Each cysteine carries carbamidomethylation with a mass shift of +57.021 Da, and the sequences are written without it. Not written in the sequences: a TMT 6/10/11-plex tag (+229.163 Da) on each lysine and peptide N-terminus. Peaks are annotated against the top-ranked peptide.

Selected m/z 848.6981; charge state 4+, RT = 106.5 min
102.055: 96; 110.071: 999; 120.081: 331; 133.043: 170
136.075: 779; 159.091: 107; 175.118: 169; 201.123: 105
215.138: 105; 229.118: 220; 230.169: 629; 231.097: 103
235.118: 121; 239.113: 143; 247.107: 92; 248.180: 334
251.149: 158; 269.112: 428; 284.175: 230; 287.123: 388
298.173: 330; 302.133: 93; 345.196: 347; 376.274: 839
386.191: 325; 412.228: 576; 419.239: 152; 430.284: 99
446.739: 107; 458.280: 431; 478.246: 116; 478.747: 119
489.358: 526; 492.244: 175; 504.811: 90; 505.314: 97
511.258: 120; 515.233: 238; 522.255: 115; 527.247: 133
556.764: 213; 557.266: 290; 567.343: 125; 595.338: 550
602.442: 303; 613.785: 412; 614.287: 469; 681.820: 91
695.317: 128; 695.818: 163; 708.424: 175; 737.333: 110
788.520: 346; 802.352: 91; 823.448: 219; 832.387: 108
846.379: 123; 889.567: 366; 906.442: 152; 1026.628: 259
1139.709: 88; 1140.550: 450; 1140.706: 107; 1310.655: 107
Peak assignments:
- y1 +K, 376.274
- y2 +L, 489.358
- y3 +L, 602.442
- y4 +W, 788.520
- y5 +T, 889.567
- y6 +H, 1026.628
- y7 +L, 1139.709
- b1 +D, 345.196
- b2 +L, 458.280
- b3 +H, 595.338
- b3^2, 298.173
- b4 +L, 708.424
- b5 +D, 823.448
- b5^2, 412.228
- b6^2 +C, 492.244
- b7^2 +E, 556.764
- b8^2 +N, 613.785
- b9^2 +Y, 695.317
- y6-H2O^2, 504.811
- b10-NH3^2, 737.333
- a2, 430.284
- a3, 567.343
- LD-CO internal, 201.123
- TL internal, 215.138
- LD internal, 229.118
- TE internal, 231.097
- HT internal, 239.113
- LH internal, 251.149
- TEA internal, 302.133
- imm(E), 102.055
- imm(H), 110.071
- imm(C(cam)), 133.043
- imm(Y), 136.075
- imm(W), 159.091
- intact tag, 230.169
- y6-H2O^2 iso1, 505.314
- b7^2 iso1, 557.266
- b8^2 iso1, 614.287
- b9^2 iso1, 695.818
- y7 iso1, 1140.706
Rank 1: DLHLDCENYTEAAYTLLLHTWLLK selected as M+1
Estimated confidence: fairly high, 85%
Formula: C150[13C]8H242N34[15N]2O44S | Intensity explained: 71% | Cleavages seen: 16 of 23 | Protein match: Dedicator of cytokinesis protein 2 (Dock2, Q8C3J5) | Protein's organism: Mus musculus

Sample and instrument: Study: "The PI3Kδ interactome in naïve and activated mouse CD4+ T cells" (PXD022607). Sample organism: Mus musculus. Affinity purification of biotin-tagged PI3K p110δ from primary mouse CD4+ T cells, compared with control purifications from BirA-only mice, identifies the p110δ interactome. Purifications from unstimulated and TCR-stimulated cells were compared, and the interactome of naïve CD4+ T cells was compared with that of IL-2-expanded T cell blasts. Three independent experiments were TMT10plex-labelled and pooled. The sample: material: CD4+ T cell blasts; extract: streptavidin affinity purification; mixed: p110δ-AviTag vs control pull-down, unstimulated vs TCR-stimulated. The digest was prepared with trypsin. Fragmentation: HCD; instrument: Q Exactive Plus.